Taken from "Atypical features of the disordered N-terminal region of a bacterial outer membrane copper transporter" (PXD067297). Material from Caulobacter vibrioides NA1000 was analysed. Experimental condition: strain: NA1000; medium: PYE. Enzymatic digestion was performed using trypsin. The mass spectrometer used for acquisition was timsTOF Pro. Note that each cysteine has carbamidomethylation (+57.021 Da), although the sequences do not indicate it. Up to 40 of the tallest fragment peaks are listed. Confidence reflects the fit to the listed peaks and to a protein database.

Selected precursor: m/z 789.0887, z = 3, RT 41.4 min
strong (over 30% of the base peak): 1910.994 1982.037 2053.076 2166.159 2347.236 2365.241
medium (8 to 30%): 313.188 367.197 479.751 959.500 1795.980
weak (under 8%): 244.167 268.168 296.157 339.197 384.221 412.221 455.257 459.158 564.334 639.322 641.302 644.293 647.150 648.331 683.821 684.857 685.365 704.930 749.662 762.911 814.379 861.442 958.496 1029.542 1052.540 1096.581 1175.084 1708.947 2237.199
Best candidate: QAIAADSALRPAEIPANFVADPK
Certainty: 0.99
Mods: none
Precursor mass error: +0.2 ppm
Share of listed intensity explained: 69%
Cleavages seen: 12 of 22
From protein: Peptidase, M14 family (CCNA_00313, A0A0H3C5L8)
Taxon: Caulobacter vibrioides
Observed mass: 2364.244 Da
Order not fixed by the main ion series: A8-L9, P11-I14, A16-D21, P22-K23
Fragment ions: 244.17 (y(2)) | 296.16 (b(3)-NH3) | 313.19 (b(3)) | 367.20 (b(4)-NH3) | 384.22 (b(4)) | 412.22 (y(4)-H2O) | 455.26 (b(5)) | 479.75 (y(9)++) | 639.32 (b(7)-H2O) | 684.86 (y(13)++) | 762.91 (y(14)++) | 861.44 (y(8)) | 958.50 (y(9)) | 959.50 (b(19)-H2O++) | 1052.54 (b(21)-H2O++) | 1708.95 (y(16)) | 1795.98 (y(17)) | 1910.99 (y(18)) | 1982.04 (y(19)) | 2053.08 (y(20)) | 2166.16 (y(21)) | 2237.20 (y(22)) | 2365.24 (p)